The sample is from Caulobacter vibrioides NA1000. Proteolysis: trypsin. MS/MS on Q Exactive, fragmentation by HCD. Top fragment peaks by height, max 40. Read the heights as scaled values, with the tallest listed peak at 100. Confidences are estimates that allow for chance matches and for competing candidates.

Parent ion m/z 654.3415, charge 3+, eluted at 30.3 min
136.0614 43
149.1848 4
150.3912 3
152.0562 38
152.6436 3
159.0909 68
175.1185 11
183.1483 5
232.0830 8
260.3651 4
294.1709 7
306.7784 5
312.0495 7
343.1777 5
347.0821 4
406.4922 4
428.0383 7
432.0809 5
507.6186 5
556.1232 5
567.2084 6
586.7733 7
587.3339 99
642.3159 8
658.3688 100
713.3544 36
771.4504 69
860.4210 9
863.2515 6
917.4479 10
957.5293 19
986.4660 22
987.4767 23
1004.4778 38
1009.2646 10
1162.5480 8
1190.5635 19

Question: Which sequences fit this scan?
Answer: RELGDAAFGSWIAPAMLR (very high, 99%)

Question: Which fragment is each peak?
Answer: 159.0909 = immonium W | 175.1185 = y_1 | 294.1709 = y_5 2+ | 586.7733 = b_11-H2O 2+ | 587.3339 = y_5 | 642.3159 = b_6 | 658.3688 = y_6 | 713.3544 = b_7 | 771.4504 = y_7 | 860.4210 = b_8 | 917.4479 = b_9 | 957.5293 = y_8 | 986.4660 = b_10-H2O | 987.4767 = b_10-H2O M+1 | 1004.4778 = b_10 | 1190.5635 = b_11